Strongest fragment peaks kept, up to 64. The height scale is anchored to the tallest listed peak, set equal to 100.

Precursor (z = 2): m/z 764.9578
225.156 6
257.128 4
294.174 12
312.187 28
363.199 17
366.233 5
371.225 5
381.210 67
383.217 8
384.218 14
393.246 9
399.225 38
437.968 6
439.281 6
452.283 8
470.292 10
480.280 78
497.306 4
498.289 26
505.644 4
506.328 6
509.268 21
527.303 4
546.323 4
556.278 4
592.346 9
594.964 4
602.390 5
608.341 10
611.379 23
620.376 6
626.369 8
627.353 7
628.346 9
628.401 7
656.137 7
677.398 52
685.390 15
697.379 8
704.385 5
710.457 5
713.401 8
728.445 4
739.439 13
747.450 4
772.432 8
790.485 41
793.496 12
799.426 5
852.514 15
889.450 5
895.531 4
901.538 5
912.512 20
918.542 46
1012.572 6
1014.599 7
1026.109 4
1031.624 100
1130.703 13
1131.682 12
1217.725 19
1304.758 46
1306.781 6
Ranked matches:
  [Delta:H(2)C(2)]-VVSSVLQLGNIVFK [0.90]
Mods: an acetaldehyde adduct on the N-terminus; Calculated monoisotopic mass: 1527.9025 Da; Share of listed intensity explained: 65%; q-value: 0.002; Protein match: Myosin-11 (Myh11, O08638); Taxon: Mus musculus; Measured neutral mass: 1527.901 Da
Explained peaks: 225.156 [b2] | 312.187 [b3] | 381.210 [b4-H2O] | 393.246 [y3] | 399.225 [b4] | 480.280 [b5-H2O] | 498.289 [b5] | 506.328 [y4] | 611.379 [b6] | 620.376 [y5] | 677.398 [y6] | 739.439 [b7] | 790.485 [y7] | 852.514 [b8] | 918.542 [y8] | 1014.599 [y9-NH3] | 1031.624 [y9] | 1130.703 [y10] | 1217.725 [y11] | 1304.758 [y12]

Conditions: In terms of species, the sample is from Mus musculus. Recorded for this sample: material: sperm from caudal epididymis; time: 8 weeks old; multiplexed genotypes: Tmem232 knockout and wild type. Cleaved with trypsin. MS/MS acquired on timsTOF Pro. Charge deconvolution was applied to those fragments whose charge was readable.